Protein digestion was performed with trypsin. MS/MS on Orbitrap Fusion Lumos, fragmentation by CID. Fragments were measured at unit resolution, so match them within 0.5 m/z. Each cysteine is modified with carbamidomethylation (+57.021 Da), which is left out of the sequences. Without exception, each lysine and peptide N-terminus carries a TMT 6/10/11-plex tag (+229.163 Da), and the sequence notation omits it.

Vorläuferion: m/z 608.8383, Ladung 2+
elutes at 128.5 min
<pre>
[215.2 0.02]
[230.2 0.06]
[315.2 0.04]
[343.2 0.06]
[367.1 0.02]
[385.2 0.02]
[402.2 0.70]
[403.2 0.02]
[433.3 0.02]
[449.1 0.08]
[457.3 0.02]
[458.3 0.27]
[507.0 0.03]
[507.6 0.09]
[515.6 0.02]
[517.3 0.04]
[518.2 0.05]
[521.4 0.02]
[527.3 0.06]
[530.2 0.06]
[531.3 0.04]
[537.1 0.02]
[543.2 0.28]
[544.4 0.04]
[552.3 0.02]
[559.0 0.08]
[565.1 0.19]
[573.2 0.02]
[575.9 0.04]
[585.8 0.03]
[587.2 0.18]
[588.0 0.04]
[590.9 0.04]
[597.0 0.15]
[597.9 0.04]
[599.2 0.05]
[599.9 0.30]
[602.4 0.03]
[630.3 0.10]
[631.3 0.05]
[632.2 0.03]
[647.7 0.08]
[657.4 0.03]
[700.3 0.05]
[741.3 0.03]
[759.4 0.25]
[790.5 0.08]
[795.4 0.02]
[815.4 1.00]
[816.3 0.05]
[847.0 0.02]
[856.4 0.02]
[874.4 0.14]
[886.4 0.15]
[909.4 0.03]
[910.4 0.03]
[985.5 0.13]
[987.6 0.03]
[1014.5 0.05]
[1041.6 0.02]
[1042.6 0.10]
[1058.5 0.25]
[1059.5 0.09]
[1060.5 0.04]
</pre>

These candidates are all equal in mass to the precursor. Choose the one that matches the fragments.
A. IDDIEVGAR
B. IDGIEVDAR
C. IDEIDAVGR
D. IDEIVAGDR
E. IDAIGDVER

Which one? C, IDEIDAVGR.

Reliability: secure
Interpreted peaks: 815.4 -> b5 | 402.2 -> y4 | 599.9 -> precursor-H2O++ | 458.3 -> b2 | 759.4 -> y7 | 587.2 -> b3 | 886.4 -> b6 | 874.4 -> y8 | 985.5 -> b7 | 630.3 -> y6 | 1042.6 -> b8 | 343.2 -> b1 | 631.3 -> y6 isotope | 700.3 -> b4 | 816.3 -> b5 isotope | 517.3 -> y5 | 315.2 -> a1 | 741.3 -> y7-H2O | 403.2 -> y4 isotope | 385.2 -> y4-NH3 | 856.4 -> y8-H2O